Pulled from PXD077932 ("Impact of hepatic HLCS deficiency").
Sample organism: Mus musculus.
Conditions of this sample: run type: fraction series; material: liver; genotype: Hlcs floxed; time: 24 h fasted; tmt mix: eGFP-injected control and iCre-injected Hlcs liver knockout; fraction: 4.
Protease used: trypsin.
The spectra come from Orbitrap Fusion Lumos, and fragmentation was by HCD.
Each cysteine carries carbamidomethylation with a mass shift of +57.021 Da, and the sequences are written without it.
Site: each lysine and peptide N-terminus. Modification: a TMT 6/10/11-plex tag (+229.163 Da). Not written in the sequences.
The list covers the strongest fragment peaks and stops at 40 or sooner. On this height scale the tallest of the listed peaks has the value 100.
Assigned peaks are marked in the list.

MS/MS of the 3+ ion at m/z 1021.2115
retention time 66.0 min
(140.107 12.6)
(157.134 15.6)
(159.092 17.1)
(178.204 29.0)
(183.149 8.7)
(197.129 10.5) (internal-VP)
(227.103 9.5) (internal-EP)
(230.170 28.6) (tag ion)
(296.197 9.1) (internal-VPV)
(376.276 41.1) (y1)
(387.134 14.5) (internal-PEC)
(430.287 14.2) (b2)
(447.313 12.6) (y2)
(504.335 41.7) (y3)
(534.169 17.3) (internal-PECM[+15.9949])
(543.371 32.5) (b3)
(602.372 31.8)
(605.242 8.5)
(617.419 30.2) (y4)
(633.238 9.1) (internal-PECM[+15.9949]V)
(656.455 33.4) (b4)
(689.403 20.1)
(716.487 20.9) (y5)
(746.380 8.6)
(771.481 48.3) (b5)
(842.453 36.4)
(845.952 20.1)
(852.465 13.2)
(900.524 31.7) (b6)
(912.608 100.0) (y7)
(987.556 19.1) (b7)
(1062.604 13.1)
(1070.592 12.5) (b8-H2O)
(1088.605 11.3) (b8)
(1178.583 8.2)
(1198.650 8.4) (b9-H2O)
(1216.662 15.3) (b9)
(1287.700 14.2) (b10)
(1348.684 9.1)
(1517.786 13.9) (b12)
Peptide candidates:
1) SILIDESTQATEPECM[+15.9949]VPVVLGAK | 99%
Monoisotopic mass: 3060.6129 Da
Matched intensity: 70%
Backbone bonds with an ion: 16 of 23
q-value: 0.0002
Measured neutral mass: 3060.613 Da
Residues whose order the peaks leave open: S1-I2, T11-E12, P13-V17, P18-V19